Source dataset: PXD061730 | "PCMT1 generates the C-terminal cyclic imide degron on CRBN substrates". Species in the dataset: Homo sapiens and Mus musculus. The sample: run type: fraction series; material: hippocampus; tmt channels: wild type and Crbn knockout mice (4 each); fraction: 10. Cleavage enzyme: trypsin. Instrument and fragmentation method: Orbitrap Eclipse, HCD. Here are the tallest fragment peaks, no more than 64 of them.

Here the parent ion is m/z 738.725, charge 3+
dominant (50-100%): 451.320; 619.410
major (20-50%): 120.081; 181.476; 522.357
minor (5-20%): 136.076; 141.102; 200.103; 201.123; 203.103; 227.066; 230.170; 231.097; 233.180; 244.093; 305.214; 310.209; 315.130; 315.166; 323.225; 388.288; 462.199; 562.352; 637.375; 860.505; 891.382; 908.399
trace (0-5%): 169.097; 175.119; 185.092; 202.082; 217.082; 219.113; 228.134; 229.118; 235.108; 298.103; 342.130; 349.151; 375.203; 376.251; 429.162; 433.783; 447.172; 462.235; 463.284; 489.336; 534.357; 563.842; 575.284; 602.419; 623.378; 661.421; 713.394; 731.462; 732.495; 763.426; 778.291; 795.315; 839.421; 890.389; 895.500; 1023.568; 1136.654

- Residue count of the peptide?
  17 amino acid residues.

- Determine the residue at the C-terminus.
  Lysine (K)

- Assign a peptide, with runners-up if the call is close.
  TETDFSNLFAQDLLPAK[TMTpro], near certain

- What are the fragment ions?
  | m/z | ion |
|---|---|
| 451.320 | y1+ +K[TMTpro] |
| 522.357 | y2+ +A |
| 619.410 | y3+ +P |
| 310.209 | y3++ |
| 732.495 | y4+ +L |
| 231.097 | b2+ +TE |
| 447.172 | b4+ +TD |
| 795.315 | b7+ +FSN |
| 908.399 | b8+ +L |
| 429.162 | b4-H2O+ |
| 778.291 | b7-NH3+ |
| 890.389 | b8-H2O+ |
| 203.103 | a2+ |
| 141.102 | int. PA-CO |
| 169.097 | int. PA |
| 200.103 | int. AQ |
| 201.123 | int. DL-CO |
| 202.082 | int. SN |
| 217.082 | int. TD |
| 219.113 | int. FA |
| 228.134 | int. NL |
| 229.118 | int. DL |
| 235.108 | int. FS |
| 244.093 | int. QD |
| 315.130 | int. AQD |
| 315.166 | int. SNL |
| 349.151 | int. FSN |
| 375.203 | int. NLF |
| 462.199 | int. FAQD |
| 462.235 | int. FSNL |
| 120.081 | imm(F) |
| 305.214 | cleaved tag |

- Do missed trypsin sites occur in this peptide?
  Count: 0.

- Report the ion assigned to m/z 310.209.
  At m/z 310.209: y3++, corresponding to the last 3 residues (PAK), charge 2+.